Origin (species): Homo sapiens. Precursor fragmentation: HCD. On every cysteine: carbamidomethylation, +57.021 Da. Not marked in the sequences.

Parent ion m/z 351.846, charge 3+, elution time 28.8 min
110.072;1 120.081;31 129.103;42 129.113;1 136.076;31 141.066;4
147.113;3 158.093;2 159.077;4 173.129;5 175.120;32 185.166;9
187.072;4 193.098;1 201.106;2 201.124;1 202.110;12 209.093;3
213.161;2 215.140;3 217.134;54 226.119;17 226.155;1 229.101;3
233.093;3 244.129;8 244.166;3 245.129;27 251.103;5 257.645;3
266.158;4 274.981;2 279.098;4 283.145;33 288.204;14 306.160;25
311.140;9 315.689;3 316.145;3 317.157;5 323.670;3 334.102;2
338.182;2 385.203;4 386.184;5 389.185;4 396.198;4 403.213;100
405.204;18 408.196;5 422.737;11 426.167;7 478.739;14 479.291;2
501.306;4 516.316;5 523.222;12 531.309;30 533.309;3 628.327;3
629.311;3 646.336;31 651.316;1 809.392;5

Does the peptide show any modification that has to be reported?
No, none.

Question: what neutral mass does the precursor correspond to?
Applying (m/z − 1.00728) × 3 yields 1052.516 Da.

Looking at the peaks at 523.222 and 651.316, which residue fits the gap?
A gap of 128.094 fits lysine (K), residue mass 128.095.

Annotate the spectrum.
120.081,Imm-F
129.113,Imm-R
136.076,Imm-Y
158.093,y1-NH3
175.120,y1
201.106,PM-CO internal
202.110,y3^2+
217.134,a2
226.155,KP internal
229.101,PM internal
244.129,DK internal
245.129,b2
251.103,YD-CO internal
257.645,y4-NH3^2+
266.158,y4^2+
279.098,YD internal
283.145,FY-CO internal
306.160,y2
311.140,FY internal
317.157,b5-H2O^2+
323.670,y5^2+
385.203,y3-H2O
386.184,y3-NH3
396.198,y6-H2O^2+
403.213,y3
405.204,y6^2+
408.196,b3
426.167,FYD internal
478.739,y7^2+
523.222,b4
531.309,y4
628.327,y5-H2O
629.311,y5-NH3
646.336,y5
651.316,b5

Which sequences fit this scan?
PFYDKPMR, 0.99

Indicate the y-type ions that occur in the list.
y1, y2, y3, y4, y5, y6 and y7.

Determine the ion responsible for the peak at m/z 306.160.
At m/z 306.160: y2, corresponding to the last 2 residues (MR), charge 1+.

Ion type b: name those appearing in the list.
b2, b3, b4 and b5.